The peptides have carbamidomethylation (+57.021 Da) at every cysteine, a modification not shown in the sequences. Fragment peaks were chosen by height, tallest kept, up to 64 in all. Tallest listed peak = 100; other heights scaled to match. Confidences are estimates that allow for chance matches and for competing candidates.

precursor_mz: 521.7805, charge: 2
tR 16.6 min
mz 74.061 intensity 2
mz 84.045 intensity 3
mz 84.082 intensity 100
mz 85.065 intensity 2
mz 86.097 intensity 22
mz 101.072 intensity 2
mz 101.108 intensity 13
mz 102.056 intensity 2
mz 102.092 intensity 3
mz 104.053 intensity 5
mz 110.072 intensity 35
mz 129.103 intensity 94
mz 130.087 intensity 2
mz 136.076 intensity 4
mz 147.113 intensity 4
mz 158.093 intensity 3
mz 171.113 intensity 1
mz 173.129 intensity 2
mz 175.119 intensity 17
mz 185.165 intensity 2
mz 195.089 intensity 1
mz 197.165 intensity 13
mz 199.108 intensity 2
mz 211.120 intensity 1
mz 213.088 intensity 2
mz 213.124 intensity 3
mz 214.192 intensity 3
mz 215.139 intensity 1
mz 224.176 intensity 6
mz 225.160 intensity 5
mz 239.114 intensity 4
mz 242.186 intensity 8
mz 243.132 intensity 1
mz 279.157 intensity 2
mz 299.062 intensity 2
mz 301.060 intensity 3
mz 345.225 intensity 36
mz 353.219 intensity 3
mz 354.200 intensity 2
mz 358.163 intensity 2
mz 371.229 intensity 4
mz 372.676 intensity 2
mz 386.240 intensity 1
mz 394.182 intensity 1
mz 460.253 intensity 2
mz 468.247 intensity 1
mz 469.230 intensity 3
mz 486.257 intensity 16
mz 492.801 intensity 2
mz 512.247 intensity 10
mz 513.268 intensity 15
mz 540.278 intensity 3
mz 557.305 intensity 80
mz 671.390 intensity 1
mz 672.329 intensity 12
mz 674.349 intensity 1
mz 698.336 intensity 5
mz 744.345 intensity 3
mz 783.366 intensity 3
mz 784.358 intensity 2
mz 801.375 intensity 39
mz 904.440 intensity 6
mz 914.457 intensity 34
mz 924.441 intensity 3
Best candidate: KLEDPDGIR, probability 0.99
Calculated monoisotopic mass: 1041.5455 Da
Precursor mass error: +0.9 ppm
Intensity explained: 67%
Cleavages seen: 7 of 8
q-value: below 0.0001
Protein's organism: Photorhabdus laumondii
Measured neutral mass: 1041.546 Da
Order not fixed by the main ion series: G7-I8
Matched peaks: 175.119 y1 +R, 345.225 y3 +GI, 460.253 y4 +D, 557.305 y5 +P, 279.157 y5++, 672.329 y6 +D, 801.375 y7 +E, 914.457 y8 +L, 242.186 b2 +KL, 371.229 b3 +E, 486.257 b4 +D, 698.336 b6 +PD, 158.093 y1-NH3, 540.278 y5-NH3, 783.366 y7-H2O, 224.176 b2-H2O, 225.160 b2-NH3, 353.219 b3-H2O, 354.200 b3-NH3, 468.247 b4-H2O, 469.230 b4-NH3, 101.108 a1, 214.192 a2, 513.268 p-NH3++, 171.113 int(GI), 213.088 int(DP), 215.139 int(LE-CO), 243.132 int(LE), 358.163 int(LED), 84.045 imm E-H2O, 84.082 imm K-NH3, 86.097 imm L/I, 102.056 imm E, 784.358 y7-H2O 13C

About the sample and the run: Origin (species): Photorhabdus laumondii. Digested with trypsin. MS used: Q Exactive.